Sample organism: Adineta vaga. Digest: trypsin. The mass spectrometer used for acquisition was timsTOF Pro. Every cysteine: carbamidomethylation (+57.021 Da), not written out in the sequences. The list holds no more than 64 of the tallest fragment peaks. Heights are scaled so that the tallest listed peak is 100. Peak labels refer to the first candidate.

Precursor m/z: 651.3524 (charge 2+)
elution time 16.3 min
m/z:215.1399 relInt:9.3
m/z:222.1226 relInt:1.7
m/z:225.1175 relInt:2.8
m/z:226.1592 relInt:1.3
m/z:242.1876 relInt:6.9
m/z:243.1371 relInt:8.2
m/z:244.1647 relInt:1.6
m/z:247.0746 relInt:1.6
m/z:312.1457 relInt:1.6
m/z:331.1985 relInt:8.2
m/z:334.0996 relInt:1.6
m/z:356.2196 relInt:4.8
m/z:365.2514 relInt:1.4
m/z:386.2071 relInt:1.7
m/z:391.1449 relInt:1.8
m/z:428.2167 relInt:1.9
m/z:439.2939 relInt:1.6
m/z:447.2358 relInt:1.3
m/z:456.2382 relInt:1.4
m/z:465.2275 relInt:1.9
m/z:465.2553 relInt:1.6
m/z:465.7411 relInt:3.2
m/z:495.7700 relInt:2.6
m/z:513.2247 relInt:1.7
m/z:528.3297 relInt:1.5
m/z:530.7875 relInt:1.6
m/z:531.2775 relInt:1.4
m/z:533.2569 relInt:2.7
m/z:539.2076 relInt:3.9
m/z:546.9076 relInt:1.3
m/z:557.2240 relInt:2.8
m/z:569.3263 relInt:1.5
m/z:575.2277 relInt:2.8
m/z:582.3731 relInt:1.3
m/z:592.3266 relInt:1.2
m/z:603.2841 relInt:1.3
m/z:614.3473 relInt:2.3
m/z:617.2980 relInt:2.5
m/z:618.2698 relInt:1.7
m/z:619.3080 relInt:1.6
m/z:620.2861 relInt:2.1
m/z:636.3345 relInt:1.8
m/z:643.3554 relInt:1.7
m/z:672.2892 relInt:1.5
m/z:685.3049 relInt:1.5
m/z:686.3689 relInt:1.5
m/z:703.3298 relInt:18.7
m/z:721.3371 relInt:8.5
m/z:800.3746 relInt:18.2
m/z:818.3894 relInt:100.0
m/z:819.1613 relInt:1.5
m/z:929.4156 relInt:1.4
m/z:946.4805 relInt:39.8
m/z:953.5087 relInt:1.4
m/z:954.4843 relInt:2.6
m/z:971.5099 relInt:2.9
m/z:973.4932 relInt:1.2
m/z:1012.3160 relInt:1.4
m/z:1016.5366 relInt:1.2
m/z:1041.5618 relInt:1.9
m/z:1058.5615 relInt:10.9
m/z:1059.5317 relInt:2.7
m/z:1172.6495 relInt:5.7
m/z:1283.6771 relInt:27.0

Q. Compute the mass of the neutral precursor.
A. (m/z − 1.00728) × 2 = 1300.690 Da.

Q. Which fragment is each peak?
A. 244.16 = y2 +PK, 331.20 = y3 +S, 533.26 = y5 +SD, 620.29 = y6 +S, 721.34 = y7 +T, 818.39 = y8 +P, 946.48 = y9 +K, 1172.65 = y11 +LL, 243.14 = b2 +EL, 356.22 = b3 +L, 971.51 = b9, 428.22 = y4-H2O, 703.33 = y7-H2O, 800.37 = y8-H2O, 465.23 = y9-NH3++, 1041.56 = y10-H2O, 953.51 = b9-H2O, 954.48 = b9-NH3, 215.14 = a2, 242.19 = int(LK), 391.14 = int(TSSD), 575.23 = int(PTSSDS)

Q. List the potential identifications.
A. ELLKPTSSDSPK, confident, 99%

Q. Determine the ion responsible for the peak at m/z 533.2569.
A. It is y5 at m/z 533.2569: the last 5 residues (SDSPK), charge 1+.

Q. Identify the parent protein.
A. JmjC domain-containing protein (XAT740_LOCUS15784, A0A814KDQ4, Adineta ricciae), residues 214 to 225; the same sequence is also encoded elsewhere (other genes: 2).

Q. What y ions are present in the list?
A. y2, y3, y5, y6, y7, y8, y9 and y11.

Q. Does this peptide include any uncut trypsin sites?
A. None.